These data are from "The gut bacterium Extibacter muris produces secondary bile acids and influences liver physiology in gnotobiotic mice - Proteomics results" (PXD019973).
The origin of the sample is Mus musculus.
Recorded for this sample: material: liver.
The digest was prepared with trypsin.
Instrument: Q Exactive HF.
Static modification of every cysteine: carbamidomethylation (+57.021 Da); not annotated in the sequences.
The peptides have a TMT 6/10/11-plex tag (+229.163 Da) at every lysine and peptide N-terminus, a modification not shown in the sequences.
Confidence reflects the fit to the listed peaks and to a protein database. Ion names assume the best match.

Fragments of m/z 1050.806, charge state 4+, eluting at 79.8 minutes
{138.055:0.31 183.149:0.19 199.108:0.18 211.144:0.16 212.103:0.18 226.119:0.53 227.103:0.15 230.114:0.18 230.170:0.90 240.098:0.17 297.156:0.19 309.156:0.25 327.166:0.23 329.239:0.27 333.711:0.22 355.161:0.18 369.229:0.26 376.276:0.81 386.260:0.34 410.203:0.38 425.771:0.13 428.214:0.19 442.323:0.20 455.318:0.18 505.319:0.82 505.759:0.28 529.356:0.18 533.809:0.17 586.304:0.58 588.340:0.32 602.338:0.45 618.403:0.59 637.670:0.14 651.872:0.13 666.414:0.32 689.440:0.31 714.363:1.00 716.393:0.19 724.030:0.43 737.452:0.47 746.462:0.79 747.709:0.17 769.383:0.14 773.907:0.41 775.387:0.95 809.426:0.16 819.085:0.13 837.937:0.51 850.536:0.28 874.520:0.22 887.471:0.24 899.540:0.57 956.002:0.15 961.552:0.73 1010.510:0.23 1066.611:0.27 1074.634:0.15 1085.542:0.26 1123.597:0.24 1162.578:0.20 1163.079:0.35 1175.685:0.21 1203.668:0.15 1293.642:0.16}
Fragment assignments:
m/z 376.276: y1
m/z 505.319: y2
m/z 618.403: y3
m/z 689.440: y4
m/z 746.462: y5
m/z 874.520: y6
m/z 961.552: y7
m/z 1074.634: y8
m/z 1175.685: y9
m/z 588.340: y9^2+
m/z 329.239: b1
m/z 442.323: b2
m/z 529.356: b3
m/z 666.414: b4
m/z 333.711: b4^2+
m/z 737.452: b5
m/z 369.229: b5^2+
m/z 850.536: b6
m/z 425.771: b6^2+
m/z 1066.611: b8
m/z 533.809: b8^2+
m/z 1203.668: b9
m/z 602.338: b9^2+
m/z 651.872: b10^2+
m/z 716.393: b11^2+
m/z 773.907: b12^2+
m/z 809.426: b13^2+
m/z 837.937: b14^2+
m/z 887.471: b15^2+
m/z 956.002: b16^2+
m/z 637.670: b16^3+
m/z 1085.542: b19^2+
m/z 724.030: b19^3+
m/z 747.709: b20^3+
m/z 819.085: b22^3+
m/z 1293.642: b23^2+
m/z 1162.578: b21-18^2+
m/z 183.149: internal-LP-28
m/z 199.108: internal-PT
m/z 211.144: internal-LP
m/z 212.103: internal-TQ-18
m/z 230.114: internal-TQ
m/z 309.156: internal-PTQ-18
m/z 327.166: internal-PTQ
m/z 428.214: internal-PTQT
m/z 230.170: intact tag
m/z 1163.079: b21-18^2+ M+1
Putative peptide: VISHAISEHVEDAGVHSGDATLMLPTQTISQGAIEK [0.99]
PTMs: only the fixed ones | Monoisotopic mass: 4199.1938 Da | Matched intensity: 69% | Bonds covered: 28 of 35 | Protein: Carbamoyl-phosphate synthase [ammonia], mitochondrial (Cps1, Q8C196) | Species: Mus musculus